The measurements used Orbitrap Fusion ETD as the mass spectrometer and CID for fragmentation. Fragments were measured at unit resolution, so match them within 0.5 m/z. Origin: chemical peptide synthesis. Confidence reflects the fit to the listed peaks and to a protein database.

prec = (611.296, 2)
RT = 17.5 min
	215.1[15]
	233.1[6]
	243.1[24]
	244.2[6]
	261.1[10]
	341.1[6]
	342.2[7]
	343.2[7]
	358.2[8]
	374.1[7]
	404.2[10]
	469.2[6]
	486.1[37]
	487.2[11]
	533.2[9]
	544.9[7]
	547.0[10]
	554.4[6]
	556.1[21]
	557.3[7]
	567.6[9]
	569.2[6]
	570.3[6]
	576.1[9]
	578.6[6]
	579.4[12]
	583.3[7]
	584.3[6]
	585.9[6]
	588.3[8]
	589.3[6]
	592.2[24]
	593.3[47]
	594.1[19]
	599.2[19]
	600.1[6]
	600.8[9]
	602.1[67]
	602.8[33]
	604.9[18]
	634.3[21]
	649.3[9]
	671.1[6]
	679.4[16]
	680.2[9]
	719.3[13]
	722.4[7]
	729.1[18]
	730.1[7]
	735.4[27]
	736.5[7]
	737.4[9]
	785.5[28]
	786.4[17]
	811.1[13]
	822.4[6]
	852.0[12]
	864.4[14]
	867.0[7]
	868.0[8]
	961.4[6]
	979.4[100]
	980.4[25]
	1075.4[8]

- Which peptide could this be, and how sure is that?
  LEDETTESAVK (confidence 0.99)

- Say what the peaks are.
  a(2) 215.1; b(2) 243.1; b(3)-NH3 341.1; b(3) 358.2; y(4) 404.2; b(4)-H2O 469.2; b(4) 487.2; y(5) 533.2; b(5)-H2O 570.3; b(5) 588.3; prec-H2O++ 602.1; y(6) 634.3; y(7) 735.4; y(7) isotope 736.5; y(8) 864.4; y(9)-H2O 961.4; y(9) 979.4; y(9) isotope 980.4; b(10) 1075.4

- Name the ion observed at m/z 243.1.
  The ion b(2) gives the peak at m/z 243.1; it corresponds to the first 2 residues (LE), charge 1+.

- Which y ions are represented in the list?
  y4, y5, y6, y7, y8 and y9.